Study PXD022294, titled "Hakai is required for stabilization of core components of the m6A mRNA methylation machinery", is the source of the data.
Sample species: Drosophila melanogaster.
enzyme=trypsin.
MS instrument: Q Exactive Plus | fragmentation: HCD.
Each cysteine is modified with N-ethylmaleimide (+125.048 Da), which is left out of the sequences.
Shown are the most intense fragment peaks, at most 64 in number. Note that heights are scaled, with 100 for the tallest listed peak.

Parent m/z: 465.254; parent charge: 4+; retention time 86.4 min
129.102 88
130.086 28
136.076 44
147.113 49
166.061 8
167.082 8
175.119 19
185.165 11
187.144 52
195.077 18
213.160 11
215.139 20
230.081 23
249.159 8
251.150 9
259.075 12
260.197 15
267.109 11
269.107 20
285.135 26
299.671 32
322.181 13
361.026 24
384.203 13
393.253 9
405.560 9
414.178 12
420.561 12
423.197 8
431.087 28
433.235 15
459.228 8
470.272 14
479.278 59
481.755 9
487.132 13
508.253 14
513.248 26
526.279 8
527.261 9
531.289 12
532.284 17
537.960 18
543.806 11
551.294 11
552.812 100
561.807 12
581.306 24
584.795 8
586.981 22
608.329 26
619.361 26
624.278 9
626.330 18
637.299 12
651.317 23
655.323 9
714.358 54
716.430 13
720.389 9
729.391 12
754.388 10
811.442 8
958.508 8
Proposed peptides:
1. VFHELQFGDRPVGTKK - high
Molecular formula: C85H132N24O23 | Theoretical neutral mass: 1856.9897 Da | Intensity explained: 41% | Cleavages seen: 9 of 15 | From protein: Ubiquitin carboxyl-terminal hydrolase 7 (Usp7, Q9VYQ8) | Location: 290-305 | Protein's organism: Drosophila melanogaster
Explained peaks: 147.113 is y1, 393.253 is y7 2+, 479.278 is y9 2+, 552.812 is y10 2+, 537.960 is y14 3+, 586.981 is y15 3+, 384.203 is b3, 513.248 is b4, 626.330 is b5, 754.388 is b6, 129.102 is y1-H2O, 130.086 is y1-NH3, 470.272 is y9-H2O 2+, 543.806 is y10-H2O 2+, 729.391 is y13-NH3 2+, 655.323 is b11-NH3 2+, 414.178 is int FHE, 508.253 is int HELQ, 527.261 is int FHEL